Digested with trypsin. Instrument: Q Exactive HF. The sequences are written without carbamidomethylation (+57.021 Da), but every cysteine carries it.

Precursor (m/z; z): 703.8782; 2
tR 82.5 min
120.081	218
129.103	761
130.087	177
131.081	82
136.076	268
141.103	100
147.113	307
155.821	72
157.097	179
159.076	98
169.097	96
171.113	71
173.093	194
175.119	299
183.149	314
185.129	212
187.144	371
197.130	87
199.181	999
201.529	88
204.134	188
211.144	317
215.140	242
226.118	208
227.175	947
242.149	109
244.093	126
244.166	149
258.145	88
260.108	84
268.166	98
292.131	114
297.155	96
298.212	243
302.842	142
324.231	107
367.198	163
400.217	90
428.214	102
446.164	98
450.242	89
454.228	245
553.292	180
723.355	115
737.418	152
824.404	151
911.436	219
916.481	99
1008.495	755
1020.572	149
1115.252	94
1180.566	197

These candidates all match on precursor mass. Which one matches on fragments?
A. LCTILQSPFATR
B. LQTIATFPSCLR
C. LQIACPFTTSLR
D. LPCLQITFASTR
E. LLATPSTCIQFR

It's E: LLATPSTCIQFR. b and y ions that find a matching peak: 1 for A, 2 for B, 2 for C, 2 for D and 9 for E.

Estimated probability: 99%
Ion assignments:
199.181	a2
227.175	b2
1008.495	y8
175.119	y1
298.212	b3
911.436	y7
120.081	imm(F)
1180.566	y10
824.404	y6
723.355	y5
450.242	y3